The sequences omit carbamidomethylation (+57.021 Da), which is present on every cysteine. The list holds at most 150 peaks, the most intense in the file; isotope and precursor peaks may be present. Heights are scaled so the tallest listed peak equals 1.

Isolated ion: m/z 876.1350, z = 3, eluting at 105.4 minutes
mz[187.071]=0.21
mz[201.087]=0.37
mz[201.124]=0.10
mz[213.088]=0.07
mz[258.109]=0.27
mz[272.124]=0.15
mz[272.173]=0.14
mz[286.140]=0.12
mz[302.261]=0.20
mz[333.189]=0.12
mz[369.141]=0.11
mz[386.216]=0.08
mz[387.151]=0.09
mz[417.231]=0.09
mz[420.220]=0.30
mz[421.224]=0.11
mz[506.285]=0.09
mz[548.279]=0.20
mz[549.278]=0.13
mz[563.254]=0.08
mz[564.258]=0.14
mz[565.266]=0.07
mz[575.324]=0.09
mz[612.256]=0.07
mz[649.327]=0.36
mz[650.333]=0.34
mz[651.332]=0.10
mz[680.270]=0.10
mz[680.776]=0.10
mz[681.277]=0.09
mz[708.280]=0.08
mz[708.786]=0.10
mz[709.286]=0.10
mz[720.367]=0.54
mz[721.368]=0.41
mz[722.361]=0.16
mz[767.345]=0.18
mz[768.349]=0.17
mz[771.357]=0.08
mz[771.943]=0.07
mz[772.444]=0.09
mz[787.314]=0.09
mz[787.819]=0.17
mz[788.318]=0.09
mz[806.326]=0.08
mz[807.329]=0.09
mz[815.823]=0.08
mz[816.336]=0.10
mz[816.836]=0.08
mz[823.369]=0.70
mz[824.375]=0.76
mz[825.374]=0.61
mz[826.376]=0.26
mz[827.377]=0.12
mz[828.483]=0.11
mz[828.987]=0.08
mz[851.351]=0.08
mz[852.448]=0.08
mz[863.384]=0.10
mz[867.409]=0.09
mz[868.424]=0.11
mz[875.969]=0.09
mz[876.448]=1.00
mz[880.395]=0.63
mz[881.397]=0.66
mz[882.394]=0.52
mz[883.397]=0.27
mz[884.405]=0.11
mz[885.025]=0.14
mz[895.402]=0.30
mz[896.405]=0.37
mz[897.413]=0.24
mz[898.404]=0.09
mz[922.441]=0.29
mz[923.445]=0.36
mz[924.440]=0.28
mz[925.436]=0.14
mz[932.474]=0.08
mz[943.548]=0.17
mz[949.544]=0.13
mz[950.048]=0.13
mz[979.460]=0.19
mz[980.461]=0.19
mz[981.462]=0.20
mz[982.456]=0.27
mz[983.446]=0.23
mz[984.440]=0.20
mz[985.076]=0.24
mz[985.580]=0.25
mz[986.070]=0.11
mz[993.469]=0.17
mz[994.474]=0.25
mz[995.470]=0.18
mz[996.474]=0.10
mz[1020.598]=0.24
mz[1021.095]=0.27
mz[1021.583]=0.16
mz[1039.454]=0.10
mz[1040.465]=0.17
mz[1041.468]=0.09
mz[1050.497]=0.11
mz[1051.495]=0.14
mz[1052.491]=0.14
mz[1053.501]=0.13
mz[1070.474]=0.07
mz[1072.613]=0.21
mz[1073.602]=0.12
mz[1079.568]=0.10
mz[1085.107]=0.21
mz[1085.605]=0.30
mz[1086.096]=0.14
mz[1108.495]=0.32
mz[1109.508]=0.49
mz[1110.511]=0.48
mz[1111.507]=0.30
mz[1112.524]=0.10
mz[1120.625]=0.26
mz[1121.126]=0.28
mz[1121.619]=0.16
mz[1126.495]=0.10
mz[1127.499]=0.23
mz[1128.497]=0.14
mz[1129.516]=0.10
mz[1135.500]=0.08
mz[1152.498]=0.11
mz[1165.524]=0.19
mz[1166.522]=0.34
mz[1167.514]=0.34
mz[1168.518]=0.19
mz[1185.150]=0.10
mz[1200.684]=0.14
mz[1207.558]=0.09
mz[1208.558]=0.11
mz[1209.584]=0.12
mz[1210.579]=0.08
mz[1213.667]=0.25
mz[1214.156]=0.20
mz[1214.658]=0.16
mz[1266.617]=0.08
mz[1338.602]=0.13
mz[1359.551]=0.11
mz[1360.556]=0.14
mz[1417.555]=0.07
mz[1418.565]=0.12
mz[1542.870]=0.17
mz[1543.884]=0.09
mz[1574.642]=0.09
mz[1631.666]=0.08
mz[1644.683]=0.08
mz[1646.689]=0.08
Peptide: AEGEAEAAELISAALKESGIGLIEVR [almost certain, 99%]
Modified residues: none
Calculated mass: 2625.3861 Da
Bonds covered: 13 of 25
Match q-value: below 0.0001
Source protein: Prohibitin (Phb1, D7FVV6)
Protein positions: 213-238
Annotated peaks:
201.087 → b2
258.109 → b3
369.141 → b4-H2O
387.151 → b4
771.943 → y15^2
772.444 → y15^2+i
828.483 → y16^2
828.987 → y16^2+i
885.025 → y17^2
943.548 → y9
949.544 → y18^2
950.048 → y18^2+i
985.076 → y19^2
985.580 → y19^2+i
1020.598 → y20^2
1021.095 → y20^2+i
1072.613 → y10
1085.107 → y21^2
1085.605 → y21^2+i
1120.625 → y22^2
1121.126 → y22^2+i
1121.619 → y22^2+2i
1185.150 → y23^2
1200.684 → y11
1213.667 → y24^2
1542.870 → y15
1543.884 → y15+i

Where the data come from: Organism: Ectocarpus siliculosus. Conditions of this sample: strain: Ec32; material: histones from isolated nuclei; extract: acid-extracted histones, SDS-PAGE gel band, protease digest. Proteolytic enzyme: trypsin. For these measurements the instrument was Q Exactive HF-X and fragmentation was done by HCD.